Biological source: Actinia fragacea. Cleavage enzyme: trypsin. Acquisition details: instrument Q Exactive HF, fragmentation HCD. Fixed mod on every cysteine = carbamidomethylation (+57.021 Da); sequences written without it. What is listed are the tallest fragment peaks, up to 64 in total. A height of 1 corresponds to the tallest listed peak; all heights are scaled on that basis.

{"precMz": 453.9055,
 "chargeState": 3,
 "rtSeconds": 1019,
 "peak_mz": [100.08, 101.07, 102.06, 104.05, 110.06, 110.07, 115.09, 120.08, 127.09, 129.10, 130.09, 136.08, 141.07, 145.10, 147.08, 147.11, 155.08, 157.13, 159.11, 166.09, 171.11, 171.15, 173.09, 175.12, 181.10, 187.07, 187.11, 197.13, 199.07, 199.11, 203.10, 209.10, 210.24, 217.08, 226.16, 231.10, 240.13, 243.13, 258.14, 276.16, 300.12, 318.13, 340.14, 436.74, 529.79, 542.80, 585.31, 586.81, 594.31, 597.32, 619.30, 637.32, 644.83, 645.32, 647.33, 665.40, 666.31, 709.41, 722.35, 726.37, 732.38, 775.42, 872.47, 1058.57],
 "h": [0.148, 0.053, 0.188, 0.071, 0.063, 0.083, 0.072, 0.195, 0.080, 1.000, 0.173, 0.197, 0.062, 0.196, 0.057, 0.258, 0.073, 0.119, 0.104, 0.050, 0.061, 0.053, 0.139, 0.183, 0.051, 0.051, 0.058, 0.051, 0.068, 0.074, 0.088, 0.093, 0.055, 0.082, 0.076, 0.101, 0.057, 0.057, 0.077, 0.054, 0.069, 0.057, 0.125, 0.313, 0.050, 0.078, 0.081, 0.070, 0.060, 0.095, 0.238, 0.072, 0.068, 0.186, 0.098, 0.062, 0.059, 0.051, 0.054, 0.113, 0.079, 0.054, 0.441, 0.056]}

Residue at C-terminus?
Lysine, written K.

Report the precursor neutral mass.
1358.695 Da, found by subtracting 1.00728 from the m/z and multiplying the difference by 3.

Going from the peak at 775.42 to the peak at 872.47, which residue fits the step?
Gap: 97.05 | Match: proline (P) | Residue mass: 97.05

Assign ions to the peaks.
ion	m/z
E immonium	102.06
y1-H2O	129.10
y1-NH3	130.09
a2	145.10
y1	147.11
b2-H2O	155.08
b2	173.09
y2-H2O	258.14
y2	276.16
internal-TES-H2O	300.12
internal-TES	318.13
y7++	436.74
y9++	529.79
y10-H2O++	585.31
y10++	594.31
internal-PKEEL	597.32
y11++	644.83
y5	647.33
internal-PKEELE	726.37
y6	775.42
y7	872.47
y9	1058.57

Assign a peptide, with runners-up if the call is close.
* ATESVPKEELEK	99%

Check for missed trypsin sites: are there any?
Count: 1. Location: after K7.

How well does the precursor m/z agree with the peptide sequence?
Computed m/z 453.9049, giving +1.3 ppm error.

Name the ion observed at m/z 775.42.
That peak, m/z 775.42, is y6: the last 6 residues (KEELEK), charge 1+.